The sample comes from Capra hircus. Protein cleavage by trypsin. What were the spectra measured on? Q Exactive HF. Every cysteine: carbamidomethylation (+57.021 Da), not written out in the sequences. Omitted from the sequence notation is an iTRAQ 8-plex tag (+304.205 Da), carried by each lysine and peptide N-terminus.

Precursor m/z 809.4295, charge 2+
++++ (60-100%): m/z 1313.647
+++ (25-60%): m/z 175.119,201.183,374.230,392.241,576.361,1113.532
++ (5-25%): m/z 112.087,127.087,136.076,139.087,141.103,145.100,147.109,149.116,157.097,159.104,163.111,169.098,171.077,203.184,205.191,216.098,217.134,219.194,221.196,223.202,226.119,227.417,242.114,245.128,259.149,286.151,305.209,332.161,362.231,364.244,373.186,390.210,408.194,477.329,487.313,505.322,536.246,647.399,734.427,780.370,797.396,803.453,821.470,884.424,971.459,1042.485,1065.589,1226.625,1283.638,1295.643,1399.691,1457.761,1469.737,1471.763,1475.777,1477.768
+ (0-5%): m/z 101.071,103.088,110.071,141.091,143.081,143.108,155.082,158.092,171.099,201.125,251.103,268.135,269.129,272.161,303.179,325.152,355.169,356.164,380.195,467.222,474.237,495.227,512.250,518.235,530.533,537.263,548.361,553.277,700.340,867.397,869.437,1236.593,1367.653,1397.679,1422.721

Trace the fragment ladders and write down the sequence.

Given a precursor m/z of 809.4295 and a charge of 2+, the neutral mass equals 1616.844 Da.

y series, reading in from the C-terminus, initial value water plus a proton (19.018):
y1 175.119: +156.101 = R
y2 303.179: +128.060 = Q
y3 390.210: +87.031 = S
y4 553.277: +163.067 = Y
y5 700.340: +147.063 = F
y6 797.396: +97.056 = P
y7 884.424: +87.028 = S
y8 971.459: +87.035 = S
y9 1042.485: +71.026 = A
y10 1113.532: +71.047 = A
y11 1226.625: +113.093 = L/I
Last y ion to whole peptide (MH+): 391.23 = S with the terminal +304.21

b ions in order from the N-terminus, measured from a proton (1.007):
b1 392.241: +391.234 = S with the terminal +304.21
b2 505.322: +113.081 = L/I
b3 576.361: +71.039 = A
b4 647.399: +71.038 = A
b5 734.427: +87.028 = S
b6 821.470: +87.043 = S
b8 1065.589: +244.119 = a gap that may be F + P, or L/I + M (this step gives no order)

SLAASSPFYSQR, calculated mass 1616.847 Da, is the peptide that was matched. The masses do not tell L from I, so that choice is not read from the ladders.

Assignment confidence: 99%
Ions assigned: 392.241 b1+, 175.119 y1+, 1113.532 y10+, 576.361 b3+, 797.396 y6+, 1042.485 y9+, 1226.625 y11+, 971.459 y8+, 505.322 b2+, 136.076 immonium Y, 884.424 y7+, 803.453 b6-H2O+, 780.370 y6-NH3+, 647.399 b4+, 408.194 int PFY, 821.470 b6+, 477.329 a2+, 373.186 y3-NH3+, 536.246 y4-NH3+, 112.087 immonium R-NH3, 390.210 y3+, 487.313 b2-H2O+, 286.151 y2-NH3+, 1065.589 b8+, 734.427 b5+, 364.244 a1+, 332.161 int SPF, 303.179 y2+, 495.227 int SPFY, 158.092 y1-NH3+, 700.340 y5+, 548.361 a3+, 553.277 y4+, 867.397 y7-NH3+, 101.071 immonium Q